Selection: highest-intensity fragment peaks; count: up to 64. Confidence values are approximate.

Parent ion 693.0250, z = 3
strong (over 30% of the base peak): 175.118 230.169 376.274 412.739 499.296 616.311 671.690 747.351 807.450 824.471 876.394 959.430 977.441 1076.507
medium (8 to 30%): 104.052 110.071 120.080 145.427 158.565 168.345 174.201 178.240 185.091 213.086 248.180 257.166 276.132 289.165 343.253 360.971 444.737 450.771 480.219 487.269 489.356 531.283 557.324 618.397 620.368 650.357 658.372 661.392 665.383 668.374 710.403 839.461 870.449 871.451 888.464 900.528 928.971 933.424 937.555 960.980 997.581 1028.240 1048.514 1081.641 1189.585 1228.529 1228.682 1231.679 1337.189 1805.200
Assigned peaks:
104.052: immonium M
175.118: y1
230.169: tag ion
257.166: y4-CH4SO^2
289.165: y4^2
412.739: y7-CH4SO^2
444.737: y7^2
487.269: b3
616.311: b4
671.690: precursor-CH4SO^3
747.351: b5
824.471: y7-CH4SO
870.449: y7-H2O
876.394: b6
888.464: y7
937.555: y8-CH4SO
959.430: b7-H2O
977.441: b7
1048.514: a8
1076.507: b8
1189.585: b9
Match: [TMT6plex]-GAEEMETVIPVDVM[Oxidation]RR (near certain)
Modifications: a TMT 6/10/11-plex tag on the N-terminus and oxidation on M14; Precursor mass error: -0.7 ppm; Explained intensity: 51%; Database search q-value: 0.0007; Neutral mass: 2076.053 Da

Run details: Species: Felis catus. The sample: material: kidney cortex. Proteolytic enzyme: trypsin. Data acquired on Orbitrap Fusion Lumos.